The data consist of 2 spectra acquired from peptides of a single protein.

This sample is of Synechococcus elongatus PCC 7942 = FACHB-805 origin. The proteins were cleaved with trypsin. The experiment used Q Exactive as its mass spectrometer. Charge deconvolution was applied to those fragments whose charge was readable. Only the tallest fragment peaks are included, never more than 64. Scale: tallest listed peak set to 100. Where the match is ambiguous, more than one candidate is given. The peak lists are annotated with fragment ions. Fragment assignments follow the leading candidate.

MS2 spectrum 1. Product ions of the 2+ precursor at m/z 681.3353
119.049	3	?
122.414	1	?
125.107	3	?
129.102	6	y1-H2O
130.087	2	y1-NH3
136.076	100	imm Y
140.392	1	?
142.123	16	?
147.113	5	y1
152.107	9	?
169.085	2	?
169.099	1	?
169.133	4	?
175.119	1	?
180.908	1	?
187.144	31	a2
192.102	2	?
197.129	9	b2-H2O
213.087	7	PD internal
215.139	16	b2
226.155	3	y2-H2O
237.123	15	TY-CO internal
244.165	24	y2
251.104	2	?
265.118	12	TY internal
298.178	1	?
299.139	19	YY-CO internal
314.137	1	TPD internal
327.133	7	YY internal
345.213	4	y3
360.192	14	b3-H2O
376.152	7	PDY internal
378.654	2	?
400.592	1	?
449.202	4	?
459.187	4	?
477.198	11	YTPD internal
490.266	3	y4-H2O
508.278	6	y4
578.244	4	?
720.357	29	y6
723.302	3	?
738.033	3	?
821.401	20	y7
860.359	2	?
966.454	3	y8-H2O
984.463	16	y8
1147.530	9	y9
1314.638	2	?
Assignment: LTYYTPDYTPK [0.99]

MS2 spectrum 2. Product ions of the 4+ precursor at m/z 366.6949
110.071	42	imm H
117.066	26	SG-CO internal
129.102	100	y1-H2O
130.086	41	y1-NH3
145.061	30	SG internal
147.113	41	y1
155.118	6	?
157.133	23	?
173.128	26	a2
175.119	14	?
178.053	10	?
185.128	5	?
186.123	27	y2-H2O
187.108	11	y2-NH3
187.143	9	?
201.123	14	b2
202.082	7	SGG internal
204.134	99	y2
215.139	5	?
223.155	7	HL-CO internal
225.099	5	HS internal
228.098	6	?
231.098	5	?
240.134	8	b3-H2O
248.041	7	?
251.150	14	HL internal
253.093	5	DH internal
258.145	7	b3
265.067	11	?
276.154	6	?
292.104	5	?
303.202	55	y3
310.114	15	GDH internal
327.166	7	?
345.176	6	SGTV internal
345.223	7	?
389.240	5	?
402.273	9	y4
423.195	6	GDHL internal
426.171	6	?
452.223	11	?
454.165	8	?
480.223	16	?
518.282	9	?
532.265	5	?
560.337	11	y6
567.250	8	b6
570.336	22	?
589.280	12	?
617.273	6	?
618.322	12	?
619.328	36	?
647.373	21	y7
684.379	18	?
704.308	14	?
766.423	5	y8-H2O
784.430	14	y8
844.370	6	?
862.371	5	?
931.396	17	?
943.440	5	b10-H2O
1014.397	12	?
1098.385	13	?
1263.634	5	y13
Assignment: LSGGDHLHSGTVVGK [0.99]

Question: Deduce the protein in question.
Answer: Ribulose bisphosphate carboxylase large chain (cbbL, Q31NB3).

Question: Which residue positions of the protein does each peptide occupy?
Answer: LTYYTPDYTPK (19-29), LSGGDHLHSGTVVGK (317-331).

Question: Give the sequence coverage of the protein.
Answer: Sequence coverage: 26/472 residues, 6%.